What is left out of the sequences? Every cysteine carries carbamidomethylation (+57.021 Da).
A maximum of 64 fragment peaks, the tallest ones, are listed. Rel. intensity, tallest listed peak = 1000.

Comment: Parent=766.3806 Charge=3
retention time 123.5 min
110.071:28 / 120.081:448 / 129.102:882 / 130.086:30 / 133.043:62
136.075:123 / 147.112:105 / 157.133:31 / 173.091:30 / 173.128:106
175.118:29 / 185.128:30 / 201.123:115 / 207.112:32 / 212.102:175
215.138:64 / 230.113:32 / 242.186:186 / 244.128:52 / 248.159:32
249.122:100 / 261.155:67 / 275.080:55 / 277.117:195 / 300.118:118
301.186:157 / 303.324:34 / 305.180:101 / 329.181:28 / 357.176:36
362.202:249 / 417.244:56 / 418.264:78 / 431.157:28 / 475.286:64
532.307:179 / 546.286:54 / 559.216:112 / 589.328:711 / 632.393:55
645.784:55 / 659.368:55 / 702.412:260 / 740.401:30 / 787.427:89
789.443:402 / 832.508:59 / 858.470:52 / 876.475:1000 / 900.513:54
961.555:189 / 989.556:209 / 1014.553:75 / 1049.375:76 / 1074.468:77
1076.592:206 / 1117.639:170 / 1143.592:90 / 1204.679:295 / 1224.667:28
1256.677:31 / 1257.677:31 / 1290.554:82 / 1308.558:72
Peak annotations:
m/z 147.112: y1 +K
m/z 248.159: y2 +T
m/z 305.180: y3 +G
m/z 362.202: y4 +G
m/z 475.286: y5 +I
m/z 532.307: y6 +G
m/z 589.328: y7 +G
m/z 702.412: y8 +L
m/z 789.443: y9 +S
m/z 876.475: y10 +S
m/z 989.556: y11 +I
m/z 1076.592: y12 +S
m/z 242.186: b2 +LK
m/z 1074.468: b10
m/z 1308.558: b12 +FS
m/z 129.102: y1-18
m/z 130.086: y1-17
m/z 173.091: y4-17^2
m/z 858.470: y10-18
m/z 1290.554: b12-18
m/z 645.784: b12-18^2
m/z 173.128: int SI-28
m/z 201.123: int SI
m/z 275.080: int GGC
m/z 300.118: int PSD
m/z 329.181: int IGGT
m/z 431.157: int PSDM
m/z 559.216: int PSDMQ
m/z 120.081: imm F
m/z 133.043: imm C(cam)
Call: LKPSDMQGGCFSISSLGGIGGTK
Estimated confidence: 99%
PTMs: only the fixed ones | Calculated mass: 2296.1192 Da | Mass error: +0.4 ppm | Measured neutral mass: 2296.120 Da

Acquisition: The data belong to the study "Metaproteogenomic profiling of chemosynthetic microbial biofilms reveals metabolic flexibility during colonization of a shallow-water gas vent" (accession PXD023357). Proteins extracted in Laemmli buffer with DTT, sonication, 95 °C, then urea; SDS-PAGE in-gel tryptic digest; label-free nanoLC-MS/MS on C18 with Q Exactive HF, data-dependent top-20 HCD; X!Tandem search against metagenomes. The sample: organism: microbial mat metagenome (Epsilon- and Gammaproteobacteria); material: filamentous microbial biofilm; setting: shallow-water marine gas vent, about 3 m depth; extract: total protein, Laemmli buffer and urea, in-gel trypsin digest; method: label-free nanoLC-MS/MS, C18, Q Exactive HF, data-dependent acquisition. The protein sample was treated with trypsin for digestion.